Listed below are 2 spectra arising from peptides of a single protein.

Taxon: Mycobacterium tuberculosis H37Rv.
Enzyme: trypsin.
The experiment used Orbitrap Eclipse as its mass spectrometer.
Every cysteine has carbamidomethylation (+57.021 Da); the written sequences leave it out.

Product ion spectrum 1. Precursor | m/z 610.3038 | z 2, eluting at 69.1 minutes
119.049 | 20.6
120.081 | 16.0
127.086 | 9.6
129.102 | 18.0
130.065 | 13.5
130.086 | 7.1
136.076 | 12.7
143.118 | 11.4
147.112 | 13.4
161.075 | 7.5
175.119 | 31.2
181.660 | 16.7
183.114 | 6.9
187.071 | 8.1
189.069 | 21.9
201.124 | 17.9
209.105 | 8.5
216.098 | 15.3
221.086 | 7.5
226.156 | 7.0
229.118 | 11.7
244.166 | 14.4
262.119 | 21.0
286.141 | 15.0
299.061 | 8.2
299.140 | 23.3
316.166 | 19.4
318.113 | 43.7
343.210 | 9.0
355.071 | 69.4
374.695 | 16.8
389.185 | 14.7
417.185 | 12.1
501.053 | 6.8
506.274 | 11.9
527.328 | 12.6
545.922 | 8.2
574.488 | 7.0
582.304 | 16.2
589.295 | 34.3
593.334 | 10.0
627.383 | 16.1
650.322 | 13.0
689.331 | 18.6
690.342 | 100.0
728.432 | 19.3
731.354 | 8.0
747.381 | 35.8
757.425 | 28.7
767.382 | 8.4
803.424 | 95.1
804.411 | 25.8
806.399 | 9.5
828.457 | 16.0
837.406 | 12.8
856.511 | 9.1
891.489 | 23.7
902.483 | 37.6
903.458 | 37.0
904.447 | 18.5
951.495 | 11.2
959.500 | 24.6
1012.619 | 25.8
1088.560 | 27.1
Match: MGEVLTGELDR
Assignment confidence: 99%
Peak annotations:
m/z 175.119: y1
m/z 589.295: y5
m/z 690.342: y6
m/z 803.424: y7
m/z 902.483: y8
m/z 1088.560: y10
m/z 189.069: b2
m/z 318.113: b3
m/z 417.185: b4
m/z 286.141: y5-H2O(2+)
m/z 161.075: a2
m/z 389.185: a4

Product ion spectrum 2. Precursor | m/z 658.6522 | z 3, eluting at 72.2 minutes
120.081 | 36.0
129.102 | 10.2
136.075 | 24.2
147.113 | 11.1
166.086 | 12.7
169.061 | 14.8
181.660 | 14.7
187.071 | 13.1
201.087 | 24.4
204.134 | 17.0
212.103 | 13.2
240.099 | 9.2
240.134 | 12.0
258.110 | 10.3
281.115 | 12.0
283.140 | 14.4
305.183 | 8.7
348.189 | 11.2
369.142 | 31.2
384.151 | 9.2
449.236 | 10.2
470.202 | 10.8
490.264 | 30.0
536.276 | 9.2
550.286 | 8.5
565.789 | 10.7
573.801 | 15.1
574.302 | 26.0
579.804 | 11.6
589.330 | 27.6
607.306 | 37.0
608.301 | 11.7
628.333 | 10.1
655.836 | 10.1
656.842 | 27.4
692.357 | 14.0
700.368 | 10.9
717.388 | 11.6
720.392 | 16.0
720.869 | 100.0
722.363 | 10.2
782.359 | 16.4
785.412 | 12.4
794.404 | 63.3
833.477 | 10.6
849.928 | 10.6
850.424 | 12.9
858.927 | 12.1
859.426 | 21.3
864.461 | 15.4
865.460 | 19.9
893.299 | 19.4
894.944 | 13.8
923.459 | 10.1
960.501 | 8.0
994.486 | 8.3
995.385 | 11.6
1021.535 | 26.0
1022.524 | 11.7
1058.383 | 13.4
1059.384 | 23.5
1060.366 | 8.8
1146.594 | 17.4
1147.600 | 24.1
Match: EGAEFGAGPHGMLIGTTGSGK
Assignment confidence: 99%
Peak annotations:
m/z 147.113: y1
m/z 204.134: y2
m/z 348.189: y4
m/z 449.236: y5
m/z 550.286: y6
m/z 607.306: y7
m/z 720.392: y8
m/z 833.477: y9
m/z 1021.535: y11
m/z 579.804: y12(2+)
m/z 628.333: y13(2+)
m/z 656.842: y14(2+)
m/z 692.357: y15(2+)
m/z 720.869: y16(2+)
m/z 794.404: y17(2+)
m/z 858.927: y18(2+)
m/z 187.071: b2
m/z 258.110: b3
m/z 129.102: y1-H2O
m/z 166.086: y4-NH3(2+)
m/z 849.928: y18-H2O(2+)
m/z 169.061: b2-H2O
m/z 240.099: b3-H2O
m/z 369.142: b4-H2O
m/z 201.087: internal AE
m/z 283.140: internal GAGP
m/z 120.081: F immonium
m/z 850.424: y18-H2O(2+)+i
m/z 859.426: y18(2+)+i
Probably co-isolated: AAVDSGYYPGQFQVGQTGK (3+, m/z 658.32): y3 305.183, y5 490.264, y6 589.330, y7 717.388, y8 864.461, y11 1146.594

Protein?
ESX-1 secretion system protein EccCa1 (eccCa1, P9WNB3).

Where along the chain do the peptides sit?
EGAEFGAGPHGMLIGTTGSGK (465-485), MGEVLTGELDR (544-554).

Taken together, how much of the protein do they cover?
The protein has 747 residues and they cover 32 of them (4%).